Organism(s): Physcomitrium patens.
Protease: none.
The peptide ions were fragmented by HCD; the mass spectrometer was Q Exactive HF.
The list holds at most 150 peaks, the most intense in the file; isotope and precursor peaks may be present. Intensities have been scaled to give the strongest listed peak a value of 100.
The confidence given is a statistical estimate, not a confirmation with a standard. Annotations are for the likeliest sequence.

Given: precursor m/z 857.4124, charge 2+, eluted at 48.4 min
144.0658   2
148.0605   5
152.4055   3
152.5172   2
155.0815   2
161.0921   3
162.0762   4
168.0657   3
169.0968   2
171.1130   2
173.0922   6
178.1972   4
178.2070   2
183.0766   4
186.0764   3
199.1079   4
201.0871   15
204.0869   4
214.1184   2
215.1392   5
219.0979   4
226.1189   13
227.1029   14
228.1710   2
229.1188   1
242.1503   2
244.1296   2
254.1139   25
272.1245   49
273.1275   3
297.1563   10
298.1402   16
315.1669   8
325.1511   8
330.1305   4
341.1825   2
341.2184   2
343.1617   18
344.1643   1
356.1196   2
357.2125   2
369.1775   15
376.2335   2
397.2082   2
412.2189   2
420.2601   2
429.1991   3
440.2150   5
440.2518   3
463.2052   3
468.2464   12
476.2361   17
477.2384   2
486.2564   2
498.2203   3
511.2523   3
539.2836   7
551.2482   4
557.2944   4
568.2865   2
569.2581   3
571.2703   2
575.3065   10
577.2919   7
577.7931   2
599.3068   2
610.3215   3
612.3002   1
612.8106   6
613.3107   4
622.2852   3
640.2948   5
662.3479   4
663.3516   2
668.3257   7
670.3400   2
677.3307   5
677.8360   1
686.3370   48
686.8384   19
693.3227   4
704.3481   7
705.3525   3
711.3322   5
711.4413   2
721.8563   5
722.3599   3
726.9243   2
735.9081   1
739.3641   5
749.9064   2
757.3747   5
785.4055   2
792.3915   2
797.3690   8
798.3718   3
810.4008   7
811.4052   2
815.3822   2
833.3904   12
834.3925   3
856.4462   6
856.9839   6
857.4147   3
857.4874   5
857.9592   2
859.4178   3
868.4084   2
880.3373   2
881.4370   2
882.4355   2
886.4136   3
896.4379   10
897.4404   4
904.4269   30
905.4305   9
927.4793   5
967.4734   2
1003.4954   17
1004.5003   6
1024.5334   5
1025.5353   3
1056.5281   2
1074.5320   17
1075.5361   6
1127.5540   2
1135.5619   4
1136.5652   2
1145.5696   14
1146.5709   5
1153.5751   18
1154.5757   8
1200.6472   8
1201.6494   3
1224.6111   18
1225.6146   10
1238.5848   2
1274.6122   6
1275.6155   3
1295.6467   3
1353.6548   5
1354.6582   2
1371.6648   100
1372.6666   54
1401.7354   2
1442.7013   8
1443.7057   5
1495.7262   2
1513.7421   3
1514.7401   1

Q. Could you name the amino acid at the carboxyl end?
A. Glutamate (E)

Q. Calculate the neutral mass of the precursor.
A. 1712.810 Da; that is (m/z − 1.00728) times 2.

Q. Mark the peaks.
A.
- 148.0605: y1
- 169.0968: int AP
- 171.1130: int AV
- 173.0922: a2
- 183.0766: b2-H2O
- 199.1079: int PE-CO
- 201.0871: b2
- 214.1184: int AAA
- 219.0979: y2
- 227.1029: int PE
- 228.1710: int VK
- 229.1188: int EV
- 242.1503: int AAV
- 244.1296: a3
- 254.1139: b3-H2O
- 272.1245: b3
- 273.1275: b3 M+1
- 298.1402: int APE
- 315.1669: a4
- 325.1511: b4-H2O
- 330.1305: y3-H2O
- 343.1617: b4
- 344.1643: b4 M+1
- 357.2125: int EVK
- 369.1775: int AAPE
- 412.2189: a5
- 429.1991: int VAEE
- 440.2150: b5
- 468.2464: int PEAAV
- 476.2361: y4
- 477.2384: y4 M+1
- 486.2564: int EEVK
- 539.2836: int PEAAVA
- 551.2482: b6-H2O
- 557.2944: y5-H2O
- 569.2581: b6
- 575.3065: y5
- 612.3002: a7
- 622.2852: b7-H2O
- 640.2948: b7
- 677.3307: y13-H2O(2+)
- 677.8360: y13-H2O(2+) M+1
- 686.3370: y13(2+)
- 686.8384: y13(2+) M+1
- 693.3227: b8-H2O
- 704.3481: y6
- 705.3525: y6 M+1
- 711.3322: b8
- 721.8563: y14(2+)
- 722.3599: y14(2+) M+1
- 739.3641: b15-H2O(2+)
- 757.3747: y15(2+)
- 792.3915: b9-H2O
- 810.4008: b9
- 811.4052: b9 M+1
- 815.3822: y7-H2O
- 833.3904: y7
- 834.3925: y7 M+1
- 857.4147: p(2+)
- 881.4370: b10
- 882.4355: b10 M+1
- 886.4136: y8-H2O
- 904.4269: y8
- 905.4305: y8 M+1
- 1003.4954: y9
- 1004.5003: y9 M+1
- 1056.5281: y10-H2O
- 1074.5320: y10
- 1075.5361: y10 M+1
- 1127.5540: y11-H2O
- 1145.5696: y11
- 1146.5709: y11 M+1
- 1238.5848: b13
- 1274.6122: y12
- 1275.6155: y12 M+1
- 1353.6548: y13-H2O
- 1354.6582: y13-H2O M+1
- 1371.6648: y13
- 1372.6666: y13 M+1
- 1442.7013: y14
- 1443.7057: y14 M+1
- 1495.7262: b15
- 1513.7421: y15
- 1514.7401: y15 M+1

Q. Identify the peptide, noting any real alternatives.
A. EAAAPEAAVAEEVKEAE
Probability correct: 0.99

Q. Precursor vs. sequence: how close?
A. Taking 857.4125 as the calculated m/z, the error equals -0.1 ppm.

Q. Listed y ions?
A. y1, y2, y4, y5, y6, y7, y8, y9, y10, y11, y12, y13, y14 and y15.